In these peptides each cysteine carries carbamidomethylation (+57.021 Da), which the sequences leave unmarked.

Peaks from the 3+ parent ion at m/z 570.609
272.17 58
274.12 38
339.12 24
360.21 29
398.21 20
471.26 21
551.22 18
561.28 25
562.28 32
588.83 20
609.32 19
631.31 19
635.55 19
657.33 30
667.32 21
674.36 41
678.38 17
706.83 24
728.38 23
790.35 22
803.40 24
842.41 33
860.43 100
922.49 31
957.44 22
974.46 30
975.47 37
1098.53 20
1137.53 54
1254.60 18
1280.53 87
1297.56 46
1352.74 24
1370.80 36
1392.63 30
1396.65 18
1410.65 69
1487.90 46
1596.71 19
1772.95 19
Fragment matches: y3 (398.21); y4 (561.28); y5 (674.36); y6 (803.40); y7 (860.43); y8 (974.46); y9 (1137.53); y10 (1297.56); y11 (1410.65); y12 (1596.71); y5-NH3 (657.33); y7-H2O (842.41); y8-NH3 (957.44); y10-NH3 (1280.53); y11-H2O (1392.63); y12-NH3++ (790.35); a2 (272.17); int LC (274.12); int LCYN (551.22); y8 iso1 (975.47)
Peptide candidates:
#1 LWLCYNGEIYNHK | 99%
Modifications: only the fixed ones
Elemental formula: C79H112N20O21S
Calculated mass: 1708.8032 Da
Intensity explained: 63%
Backbone bonds with an ion: 10 of 12
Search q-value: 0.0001
Cleavage: one end was not made by the enzyme
Residues the ladder does not order: N11-K13

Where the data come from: The sample originates from Mus musculus. Proximity-biotinylated lysates (1 mg) digested with LysC/trypsin; biotinylated peptides enriched with anti-biotin antibody beads; C18 Stage tips; nanoElute C18 90 min gradient; timsTOF Pro positive mode PASEF. The sample: treatment: proximity-dependent biotinylation of Lima1 interactors; extract: anti-biotin antibody enrichment of biotinylated peptides. Digestion of the proteins employed trypsin. For these measurements the instrument was timsTOF Pro. Peaks come from MaxQuant's processed lists, in which most multiply charged fragments are given as 1+.